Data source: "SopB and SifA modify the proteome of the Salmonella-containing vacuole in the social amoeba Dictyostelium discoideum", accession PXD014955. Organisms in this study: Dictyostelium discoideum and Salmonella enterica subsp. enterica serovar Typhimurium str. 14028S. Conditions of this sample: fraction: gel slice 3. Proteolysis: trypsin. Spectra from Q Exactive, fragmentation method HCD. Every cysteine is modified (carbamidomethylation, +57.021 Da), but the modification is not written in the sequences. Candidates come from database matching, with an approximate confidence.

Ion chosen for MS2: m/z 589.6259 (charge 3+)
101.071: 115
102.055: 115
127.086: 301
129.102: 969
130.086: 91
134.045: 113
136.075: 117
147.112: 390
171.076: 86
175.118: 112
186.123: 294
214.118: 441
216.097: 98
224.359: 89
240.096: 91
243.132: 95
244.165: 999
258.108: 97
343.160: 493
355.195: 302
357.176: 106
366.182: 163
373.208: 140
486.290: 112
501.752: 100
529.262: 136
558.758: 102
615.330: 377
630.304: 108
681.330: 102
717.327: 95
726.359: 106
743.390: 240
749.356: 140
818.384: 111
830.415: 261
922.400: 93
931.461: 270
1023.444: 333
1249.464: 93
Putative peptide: KSETTTTSTSQEIEPK
Assignment confidence: 99%
PTMs: none
Chemical formula: C72H123N19O32
Monoisotopic mass: 1765.8582 Da
Measured neutral mass: 1765.856 Da
Order taken from the database: K1-T7
Assigned peaks: 147.112 y1, 244.165 y2, 373.208 y3, 486.290 y4, 615.330 y5, 743.390 y6, 830.415 y7, 931.461 y8, 749.356 b7, 129.102 y1-H2O, 130.086 y1-NH3, 355.195 y3-H2O, 726.359 y6-NH3, 529.262 b5-H2O, 630.304 b6-H2O, 366.182 b7-H2O++, 818.384 b8-H2O, 216.097 int. SQ, 240.096 int. QE-H2O, 243.132 int. EI, 258.108 int. QE, 101.071 immonium Q, 102.055 immonium E